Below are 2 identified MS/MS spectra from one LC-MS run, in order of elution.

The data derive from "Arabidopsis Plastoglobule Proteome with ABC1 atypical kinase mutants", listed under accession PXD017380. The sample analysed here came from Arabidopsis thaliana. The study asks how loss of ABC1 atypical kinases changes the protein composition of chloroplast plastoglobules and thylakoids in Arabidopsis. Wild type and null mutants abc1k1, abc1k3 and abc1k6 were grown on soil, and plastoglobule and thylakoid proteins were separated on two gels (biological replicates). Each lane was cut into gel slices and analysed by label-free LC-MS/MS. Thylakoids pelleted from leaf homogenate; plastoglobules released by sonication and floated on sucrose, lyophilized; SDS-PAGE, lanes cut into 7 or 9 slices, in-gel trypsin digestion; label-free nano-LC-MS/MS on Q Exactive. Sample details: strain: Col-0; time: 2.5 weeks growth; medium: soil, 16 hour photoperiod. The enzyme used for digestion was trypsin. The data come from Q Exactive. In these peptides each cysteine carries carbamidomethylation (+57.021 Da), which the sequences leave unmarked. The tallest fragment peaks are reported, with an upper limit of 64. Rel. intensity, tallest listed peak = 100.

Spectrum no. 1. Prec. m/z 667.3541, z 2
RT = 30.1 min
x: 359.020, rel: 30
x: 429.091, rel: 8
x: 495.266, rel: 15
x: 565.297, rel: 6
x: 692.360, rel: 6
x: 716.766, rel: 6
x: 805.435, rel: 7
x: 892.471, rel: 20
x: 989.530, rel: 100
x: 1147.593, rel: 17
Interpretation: SVGTPSLSSTEIR
ID confidence: very likely, 90%
Matched intensity: 79%; Bonds covered: 5 of 12
Peak labels:
x: 359.020, rel: 30, assignment: ?
x: 429.091, rel: 8, assignment: ?
x: 495.266, rel: 15, assignment: y9(2+)
x: 565.297, rel: 6, assignment: y11-H2O(2+)
x: 692.360, rel: 6, assignment: y6
x: 716.766, rel: 6, assignment: ?
x: 805.435, rel: 7, assignment: y7
x: 892.471, rel: 20, assignment: y8
x: 989.530, rel: 100, assignment: y9
x: 1147.593, rel: 17, assignment: y11

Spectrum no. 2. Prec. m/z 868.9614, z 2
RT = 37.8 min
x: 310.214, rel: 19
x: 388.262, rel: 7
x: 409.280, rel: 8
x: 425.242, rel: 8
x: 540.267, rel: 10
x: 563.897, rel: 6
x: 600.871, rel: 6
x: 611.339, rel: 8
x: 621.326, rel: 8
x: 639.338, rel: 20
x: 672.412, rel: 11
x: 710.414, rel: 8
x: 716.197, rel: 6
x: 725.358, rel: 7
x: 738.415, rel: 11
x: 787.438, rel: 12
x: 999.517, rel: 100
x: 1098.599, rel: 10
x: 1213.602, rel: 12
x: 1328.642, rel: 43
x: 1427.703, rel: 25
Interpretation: VPLVDDVPDN[Deamidated]GNLIGAK
ID confidence: very likely, 95%
Matched intensity: 91%; Bonds covered: 8 of 16
Peak labels:
x: 310.214, rel: 19, assignment: b3
x: 388.262, rel: 7, assignment: y4
x: 409.280, rel: 8, assignment: b4
x: 425.242, rel: 8, assignment: PLVD internal
x: 540.267, rel: 10, assignment: PLVDD internal
x: 563.897, rel: 6, assignment: ?
x: 600.871, rel: 6, assignment: ?
x: 611.339, rel: 8, assignment: ?
x: 621.326, rel: 8, assignment: b6-H2O
x: 639.338, rel: 20, assignment: b6
x: 672.412, rel: 11, assignment: y7
x: 710.414, rel: 8, assignment: a7
x: 716.197, rel: 6, assignment: ?
x: 725.358, rel: 7, assignment: ?
x: 738.415, rel: 11, assignment: b7
x: 787.438, rel: 12, assignment: y8
x: 999.517, rel: 100, assignment: y10
x: 1098.599, rel: 10, assignment: y11
x: 1213.602, rel: 12, assignment: y12
x: 1328.642, rel: 43, assignment: y13
x: 1427.703, rel: 25, assignment: y14